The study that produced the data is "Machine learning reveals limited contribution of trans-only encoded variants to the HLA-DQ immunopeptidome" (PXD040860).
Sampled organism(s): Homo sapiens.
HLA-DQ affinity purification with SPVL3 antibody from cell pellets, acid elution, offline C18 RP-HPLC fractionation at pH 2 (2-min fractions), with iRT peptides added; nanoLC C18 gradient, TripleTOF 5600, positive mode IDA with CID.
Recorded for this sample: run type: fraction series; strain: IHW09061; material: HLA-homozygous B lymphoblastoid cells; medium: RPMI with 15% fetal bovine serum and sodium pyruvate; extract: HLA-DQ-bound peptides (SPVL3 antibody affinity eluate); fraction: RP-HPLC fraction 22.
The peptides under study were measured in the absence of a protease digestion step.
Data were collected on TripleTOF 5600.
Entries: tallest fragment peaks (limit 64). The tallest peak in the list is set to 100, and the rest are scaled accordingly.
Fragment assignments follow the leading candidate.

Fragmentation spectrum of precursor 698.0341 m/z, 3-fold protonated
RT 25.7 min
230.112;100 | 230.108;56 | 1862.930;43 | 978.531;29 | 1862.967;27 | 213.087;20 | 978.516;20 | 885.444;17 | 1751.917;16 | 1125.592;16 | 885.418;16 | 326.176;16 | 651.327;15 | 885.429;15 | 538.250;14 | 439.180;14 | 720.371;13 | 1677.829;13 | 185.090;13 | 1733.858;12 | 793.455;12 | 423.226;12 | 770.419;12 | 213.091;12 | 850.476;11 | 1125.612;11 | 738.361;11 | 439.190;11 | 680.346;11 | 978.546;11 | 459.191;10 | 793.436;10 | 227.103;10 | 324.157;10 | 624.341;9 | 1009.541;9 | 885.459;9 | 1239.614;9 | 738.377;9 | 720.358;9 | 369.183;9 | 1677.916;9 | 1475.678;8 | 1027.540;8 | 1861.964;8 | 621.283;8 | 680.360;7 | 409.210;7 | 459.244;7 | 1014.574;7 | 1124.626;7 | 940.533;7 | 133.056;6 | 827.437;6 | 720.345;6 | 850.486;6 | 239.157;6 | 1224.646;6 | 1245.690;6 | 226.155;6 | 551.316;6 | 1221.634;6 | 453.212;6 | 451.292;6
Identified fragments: 133.056 (y1); 230.112 (y2); 827.437 (y15++); 213.087 (b2); 439.180 (b4); 538.250 (b5); 738.361 (b7); 885.429 (b8); 1239.614 (b11); 1677.829 (b15); 1862.967 (b17); 738.377 (y7-H2O); 1861.964 (y17-H2O); 621.283 (b6-H2O); 720.358 (b7-H2O); 1221.634 (b11-H2O); 185.090 (a2); 324.157 (internal-PPE); 423.226 (internal-PPEV); 551.316 (internal-PKEPV); 680.360 (internal-PKEPVE)
Proposed sequence: DPPEVTVFPKEPVELGQPN (confidence 99%)
Elemental formula: C95H146N22O31 | Theoretical neutral mass: 2091.0524 Da | Precursor error: +13.4 ppm | Matched intensity: 38% | Cleavages seen: 9 of 18 | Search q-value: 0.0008 | Taxon: Homo sapiens